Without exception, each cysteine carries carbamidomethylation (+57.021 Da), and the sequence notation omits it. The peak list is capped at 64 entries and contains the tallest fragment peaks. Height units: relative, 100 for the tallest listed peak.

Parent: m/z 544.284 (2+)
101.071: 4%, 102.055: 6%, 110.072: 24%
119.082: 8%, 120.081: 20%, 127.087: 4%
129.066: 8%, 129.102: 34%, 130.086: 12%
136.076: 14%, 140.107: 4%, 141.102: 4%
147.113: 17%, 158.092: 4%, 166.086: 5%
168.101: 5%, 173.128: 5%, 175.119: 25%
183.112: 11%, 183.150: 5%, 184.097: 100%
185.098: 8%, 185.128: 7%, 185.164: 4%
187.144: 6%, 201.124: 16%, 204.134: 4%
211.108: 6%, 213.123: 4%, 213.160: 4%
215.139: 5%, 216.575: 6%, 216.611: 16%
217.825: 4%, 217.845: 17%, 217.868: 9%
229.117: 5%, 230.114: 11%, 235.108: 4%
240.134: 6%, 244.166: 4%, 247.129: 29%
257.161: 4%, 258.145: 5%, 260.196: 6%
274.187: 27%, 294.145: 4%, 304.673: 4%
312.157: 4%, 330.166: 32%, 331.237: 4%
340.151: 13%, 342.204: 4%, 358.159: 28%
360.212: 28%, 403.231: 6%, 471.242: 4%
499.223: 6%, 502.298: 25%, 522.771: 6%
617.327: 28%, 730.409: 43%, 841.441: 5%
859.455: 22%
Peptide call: K(+100.02)EIDVEVR (0.90)
Elemental formula: C46H78N12O18
Explained intensity: 36%
Bond coverage: 7 of 7
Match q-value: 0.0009
Measured neutral mass: 1086.553 Da
Cleavage: one end was not made by the enzyme
Order not fixed by the main ion series: none
Peak assignments: 102.06 = immonium E, 158.09 = y1-NH3, 175.12 = y1, 201.12 = a1, 257.16 = y2-NH3, 274.19 = y2, 330.17 = a2, 340.15 = b2-H2O, 358.16 = b2, 403.23 = y3, 471.24 = b3, 502.30 = y4, 617.33 = y5, 730.41 = y6, 841.44 = y7-H2O, 859.46 = y7

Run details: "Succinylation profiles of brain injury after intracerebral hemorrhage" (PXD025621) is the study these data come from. The sample derives from Mus musculus. Sample conditions: strain: C57BL/6; material: brain tissue; treatment: sham (saline injection); time: 3 days after surgery; extract: succinyllysine-enriched peptides. The peptides result from digestion with trypsin. Precursors were fragmented using HCD; instrument: Q Exactive HF.